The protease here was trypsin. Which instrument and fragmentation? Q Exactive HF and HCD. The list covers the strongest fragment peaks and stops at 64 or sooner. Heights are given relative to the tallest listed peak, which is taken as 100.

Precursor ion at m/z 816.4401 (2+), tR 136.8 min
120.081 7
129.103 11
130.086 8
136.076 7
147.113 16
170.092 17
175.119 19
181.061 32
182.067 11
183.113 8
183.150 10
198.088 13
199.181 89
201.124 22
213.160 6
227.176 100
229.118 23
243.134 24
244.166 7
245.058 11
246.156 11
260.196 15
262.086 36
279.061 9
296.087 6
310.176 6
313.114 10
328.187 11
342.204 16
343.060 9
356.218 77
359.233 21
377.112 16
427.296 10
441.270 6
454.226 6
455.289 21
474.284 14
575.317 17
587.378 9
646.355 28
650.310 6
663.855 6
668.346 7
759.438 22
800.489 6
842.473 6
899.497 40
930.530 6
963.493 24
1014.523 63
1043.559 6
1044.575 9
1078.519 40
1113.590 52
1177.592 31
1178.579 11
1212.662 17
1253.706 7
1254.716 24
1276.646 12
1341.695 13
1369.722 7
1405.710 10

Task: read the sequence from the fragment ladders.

Converting the precursor at m/z 816.4401 (2+) to neutral mass gives 1630.866 Da.

y ladder (C-terminus first), start = water + proton (19.018):
y1 175.119: +156.101 = R
y2 246.156: +71.037 = A
y? 575.317: +329.161 = an unread stretch
y? 646.355: +71.038 = A
y? 759.438: +113.083 = L/I
y? 963.493: +204.055 = a gap (could be G + M(+15.99), in either order)
y? 1078.519: +115.026 = D
y? 1177.592: +99.073 = V
y? 1276.646: +99.054 = V
Step from the final y ion to the whole peptide (MH+): 355.23 = an unread stretch

b series (read from the N-terminus; start 1.007, a proton):
b2 227.176: +226.169 = a gap consistent with L/I + L/I
b3 356.218: +129.042 = E
b4 455.289: +99.071 = V

These singly charged ions give only part of the sequence: [gap 226.169]EVVD[gap 204.055]LA[gap 329.161]AR. Any L could be I.

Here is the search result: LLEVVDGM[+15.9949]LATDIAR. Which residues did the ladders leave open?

The gap of 226.169 is LL, calculated 226.168.
The gap of 204.055 is GM[+15.9949], calculated 204.057.
The gap of 329.161 is TDI, calculated 329.159.
The whole peptide comes to 1630.860 Da, against 1630.866 measured.

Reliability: 0.99
Labelled peaks: 175.119: y1+, 246.156: y2+, 575.317: y5+, 646.355: y6+, 759.438: y7+, 963.493: y9+, 1078.519: y10+, 1177.592: y11+, 1276.646: y12+, 1405.710: y13+, 227.176: b2+, 356.218: b3+, 455.289: b4+, 842.473: y8-CH4SO+, 899.497: y9-CH4SO+, 1014.523: y10-CH4SO+, 1113.590: y11-CH4SO+, 1212.662: y12-CH4SO+, 1341.695: y13-CH4SO+, 199.181: a2+, 201.124: int(EV-CO), 229.118: int(EV), 243.134: int(LE), 310.176: int(EVV-H2O), 328.187: int(EVV), 342.204: int(LEV), 441.270: int(LEVV)
Likely co-fragmented peptide: NM[+15.9949]DPLNENVIDVLK (2+), giving 147.113: y1+, 260.196: y2+, 262.086: b2+, 377.112: b3+, 587.378: y5+, 800.489: y7+, 1253.706: y11+